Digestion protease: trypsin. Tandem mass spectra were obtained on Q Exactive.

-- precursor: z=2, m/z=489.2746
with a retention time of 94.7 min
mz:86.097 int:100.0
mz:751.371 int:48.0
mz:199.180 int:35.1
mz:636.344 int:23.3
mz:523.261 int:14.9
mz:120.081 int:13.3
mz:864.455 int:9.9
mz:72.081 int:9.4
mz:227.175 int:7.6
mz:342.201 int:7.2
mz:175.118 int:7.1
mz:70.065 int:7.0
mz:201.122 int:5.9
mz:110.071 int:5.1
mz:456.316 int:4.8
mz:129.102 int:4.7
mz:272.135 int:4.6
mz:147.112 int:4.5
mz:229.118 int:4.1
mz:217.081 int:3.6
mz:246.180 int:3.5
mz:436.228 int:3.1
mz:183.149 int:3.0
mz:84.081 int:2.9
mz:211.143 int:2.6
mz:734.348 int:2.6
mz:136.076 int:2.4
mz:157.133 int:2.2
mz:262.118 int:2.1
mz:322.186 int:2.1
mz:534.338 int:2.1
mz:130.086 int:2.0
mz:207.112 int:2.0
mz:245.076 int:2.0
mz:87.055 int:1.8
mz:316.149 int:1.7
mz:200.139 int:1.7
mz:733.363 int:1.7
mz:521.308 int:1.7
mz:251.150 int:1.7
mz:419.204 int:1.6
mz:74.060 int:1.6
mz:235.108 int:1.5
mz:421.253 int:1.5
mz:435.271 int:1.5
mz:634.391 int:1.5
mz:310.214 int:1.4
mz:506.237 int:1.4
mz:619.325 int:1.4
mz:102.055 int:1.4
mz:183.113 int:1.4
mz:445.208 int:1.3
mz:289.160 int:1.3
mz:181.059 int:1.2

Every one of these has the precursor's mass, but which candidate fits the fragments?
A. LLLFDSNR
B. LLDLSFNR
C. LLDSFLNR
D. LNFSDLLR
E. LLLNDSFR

It's B: LLDLSFNR. Matched b and y ions: 5 for A, 9 for B, 7 for C, 2 for D and 5 for E.

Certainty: 99%
Interpreted peaks: 86.097 -> imm(L/I); 87.055 -> imm(N); 120.081 -> imm(F); 175.118 -> y(1); 183.113 -> int LS-H2O; 199.180 -> a(2); 201.122 -> int LS; 207.112 -> int SF-CO; 227.175 -> b(2); 229.118 -> int LD; 235.108 -> int SF; 262.118 -> int FN; 272.135 -> y(2)-NH3; 289.160 -> y(2); 316.149 -> int DLS; 342.201 -> b(3); 419.204 -> y(3)-NH3; 436.228 -> y(3); 506.237 -> y(4)-NH3; 523.261 -> y(4); 636.344 -> y(5); 733.363 -> y(6)-H2O; 734.348 -> y(6)-NH3; 751.371 -> y(6); 864.455 -> y(7)